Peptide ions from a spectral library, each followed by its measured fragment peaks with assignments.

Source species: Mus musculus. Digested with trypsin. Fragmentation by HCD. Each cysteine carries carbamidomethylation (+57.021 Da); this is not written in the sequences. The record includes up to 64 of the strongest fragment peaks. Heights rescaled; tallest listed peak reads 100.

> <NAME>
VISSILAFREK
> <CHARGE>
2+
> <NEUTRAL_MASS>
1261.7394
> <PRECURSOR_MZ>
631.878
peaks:
  101.072 12
  102.055 7 <Imm-E>
  103.039 7
  110.072 8
  120.081 17 <Imm-F>
  127.087 10
  129.103 37 <y1-H2O+>
  130.086 21 <y1-NH3+>
  136.076 46
  139.087 5
  141.102 5
  143.118 5
  147.113 23 <y1+>
  148.076 10
  155.082 8
  157.134 5
  169.098 6
  173.129 5 <int IS-CO>
  185.165 100 <a2+>
  193.097 40
  201.124 9 <int IS>
  205.097 6
  213.160 52 <b2+>
  217.134 5
  221.092 7
  226.119 6
  229.118 6
  230.114 5
  234.145 8
  240.135 5
  258.145 7 <y2-H2O+>
  261.156 7
  270.145 10
  274.104 14
  335.193 6
  342.202 23
  351.202 6
  360.155 7
  369.214 10 <b4-H2O+>
  449.235 15
  521.272 13
  537.766 30
  564.263 12
  579.324 7 <y4+>
  635.351 6
  650.363 27 <y5+>
  659.827 5
  688.371 6
  723.888 6
  763.447 40 <y6+>
  773.879 5
  774.383 5
  790.374 5
  800.926 7
  801.424 7
  808.383 28
  817.502 5
  876.523 8 <y7+>
  904.489 5
  922.500 13
  963.564 15 <y8+>
  1032.586 6 <y9-H2O+>
  1033.566 7 <y9-NH3+>
  1050.596 73 <y9+>
Confidence in the match: 99%